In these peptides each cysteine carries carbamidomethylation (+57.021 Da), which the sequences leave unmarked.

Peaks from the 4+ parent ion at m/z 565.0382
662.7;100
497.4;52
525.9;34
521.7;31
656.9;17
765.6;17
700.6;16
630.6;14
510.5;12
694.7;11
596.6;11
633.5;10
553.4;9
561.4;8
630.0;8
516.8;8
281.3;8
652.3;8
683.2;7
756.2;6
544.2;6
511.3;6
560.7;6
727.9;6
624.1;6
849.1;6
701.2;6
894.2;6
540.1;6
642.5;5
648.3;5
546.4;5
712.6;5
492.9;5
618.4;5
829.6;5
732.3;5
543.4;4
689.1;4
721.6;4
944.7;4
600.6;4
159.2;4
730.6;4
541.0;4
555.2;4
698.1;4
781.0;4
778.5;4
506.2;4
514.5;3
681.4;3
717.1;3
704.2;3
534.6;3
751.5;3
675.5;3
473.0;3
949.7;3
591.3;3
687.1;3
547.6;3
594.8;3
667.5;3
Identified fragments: 561.4 is y4, 717.1 is y11++, 765.6 is y12++, 829.6 is y13++, 553.4 is y13+++, 894.2 is y14++, 596.6 is y14+++, 944.7 is y15++, 630.0 is y15+++, 662.7 is y16+++, 700.6 is y17+++, 849.1 is b15++
Proposed sequence: SANPTEKPTWAREVEERTR
Confidence in the match: confident
Alternative assignments: n/a
Chemical formula: C95H153N31O33
Theoretical neutral mass: 2256.1247 Da
Precursor error: -0.4 ppm
Bond coverage: 8 of 18
Protein's organism: Pogona vitticeps
Precursor neutral mass: 2256.124 Da
Residues whose order the peaks leave open: S1-A2, T9-E15, E16-R19

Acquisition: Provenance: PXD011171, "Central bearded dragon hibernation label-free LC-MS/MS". Taxonomy: Pogona vitticeps. For digestion, trypsin was used. MS/MS acquired on Orbitrap Fusion Lumos. MS2 resolution: low (0.5 m/z tolerance).